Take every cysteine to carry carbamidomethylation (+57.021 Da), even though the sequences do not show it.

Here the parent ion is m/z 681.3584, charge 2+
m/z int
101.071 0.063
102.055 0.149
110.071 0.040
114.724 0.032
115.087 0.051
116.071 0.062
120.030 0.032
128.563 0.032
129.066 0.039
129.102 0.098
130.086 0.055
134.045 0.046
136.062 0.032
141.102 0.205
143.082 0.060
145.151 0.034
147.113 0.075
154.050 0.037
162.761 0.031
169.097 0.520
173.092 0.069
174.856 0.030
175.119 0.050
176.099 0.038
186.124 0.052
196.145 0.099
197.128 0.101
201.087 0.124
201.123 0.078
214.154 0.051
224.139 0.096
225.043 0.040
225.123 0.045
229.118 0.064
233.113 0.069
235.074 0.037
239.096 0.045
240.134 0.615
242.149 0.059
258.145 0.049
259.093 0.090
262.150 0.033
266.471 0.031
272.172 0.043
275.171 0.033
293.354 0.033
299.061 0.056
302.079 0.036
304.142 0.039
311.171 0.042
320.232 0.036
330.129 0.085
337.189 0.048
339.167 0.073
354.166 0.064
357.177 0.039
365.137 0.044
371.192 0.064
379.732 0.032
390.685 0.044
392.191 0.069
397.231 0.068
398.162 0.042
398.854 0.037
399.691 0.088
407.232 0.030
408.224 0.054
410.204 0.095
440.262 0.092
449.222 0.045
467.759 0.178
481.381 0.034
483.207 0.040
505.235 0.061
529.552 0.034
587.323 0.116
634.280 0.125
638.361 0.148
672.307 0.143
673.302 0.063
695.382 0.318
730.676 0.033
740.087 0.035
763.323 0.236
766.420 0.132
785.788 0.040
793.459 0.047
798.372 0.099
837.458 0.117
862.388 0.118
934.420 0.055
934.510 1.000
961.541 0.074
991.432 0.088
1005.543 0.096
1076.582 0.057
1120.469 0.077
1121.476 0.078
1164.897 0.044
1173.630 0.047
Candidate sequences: {"STPAAPAAGPTPAPR": "fairly confident"}
PTMs: none
Chemical formula: C59H96N18O19
Species: Sparus aurata
Measured neutral mass: 1360.702 Da
Matched peaks:
y1+	175.119
internal PAA	240.134
a3+	258.145
y2+	272.172
internal AAPA	311.171
internal PAAP	337.189
b4-H2O+	339.167
b4+	357.177
internal PAAPA	408.224
b5-H2O+	410.204
y4+	440.262
y10++	467.759
y13++	587.323
y6+	638.361
y7+	695.382
y8+	766.420
y9+	837.458
y10+	934.510
y11+	1005.543
y12+	1076.582
y13+	1173.630

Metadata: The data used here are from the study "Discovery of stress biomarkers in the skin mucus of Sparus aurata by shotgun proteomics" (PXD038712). The biological material was derived from Sparus aurata. The sample: material: skin mucus; treatment: hypoxia. The digesting enzyme was trypsin. Spectra were acquired on Q Exactive.